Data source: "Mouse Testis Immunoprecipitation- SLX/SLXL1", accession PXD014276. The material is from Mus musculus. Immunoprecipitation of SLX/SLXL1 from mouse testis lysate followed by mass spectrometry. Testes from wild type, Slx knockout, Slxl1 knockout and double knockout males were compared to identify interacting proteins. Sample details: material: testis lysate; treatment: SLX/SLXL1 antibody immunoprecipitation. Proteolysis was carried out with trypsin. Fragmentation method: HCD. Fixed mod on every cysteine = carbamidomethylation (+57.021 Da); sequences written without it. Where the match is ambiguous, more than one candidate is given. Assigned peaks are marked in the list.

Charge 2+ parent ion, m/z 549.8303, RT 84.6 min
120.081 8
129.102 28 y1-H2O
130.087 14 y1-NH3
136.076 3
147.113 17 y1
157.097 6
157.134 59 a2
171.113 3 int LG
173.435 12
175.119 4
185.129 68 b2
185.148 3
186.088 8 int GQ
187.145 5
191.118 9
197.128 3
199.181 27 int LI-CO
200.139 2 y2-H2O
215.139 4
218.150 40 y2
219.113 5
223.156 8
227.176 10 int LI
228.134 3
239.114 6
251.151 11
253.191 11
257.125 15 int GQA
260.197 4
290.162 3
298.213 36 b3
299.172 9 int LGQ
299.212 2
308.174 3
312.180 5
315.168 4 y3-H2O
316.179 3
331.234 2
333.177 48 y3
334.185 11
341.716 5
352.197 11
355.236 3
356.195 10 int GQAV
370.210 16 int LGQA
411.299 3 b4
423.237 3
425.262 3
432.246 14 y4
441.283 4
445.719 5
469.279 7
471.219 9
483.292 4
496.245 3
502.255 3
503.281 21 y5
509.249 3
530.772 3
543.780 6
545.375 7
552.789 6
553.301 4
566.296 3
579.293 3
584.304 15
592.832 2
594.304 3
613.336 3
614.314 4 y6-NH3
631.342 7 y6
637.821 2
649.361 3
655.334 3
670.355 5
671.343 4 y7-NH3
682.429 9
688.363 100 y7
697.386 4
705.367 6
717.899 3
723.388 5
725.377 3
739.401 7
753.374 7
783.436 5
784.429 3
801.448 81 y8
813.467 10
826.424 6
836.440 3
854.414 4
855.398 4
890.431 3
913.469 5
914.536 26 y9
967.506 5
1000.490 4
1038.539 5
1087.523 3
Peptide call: ALILGQAVN[Deamidated]AK (confidence 0.99)
PTMs: deamidation on N9
Formula: C49H87N13O15
Mass error: +1.4 ppm
Share of listed intensity explained: 65%
Cleavages seen: 9 of 10
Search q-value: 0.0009
Protein's organism: Mus musculus
Residues the ladder does not order: A1-L2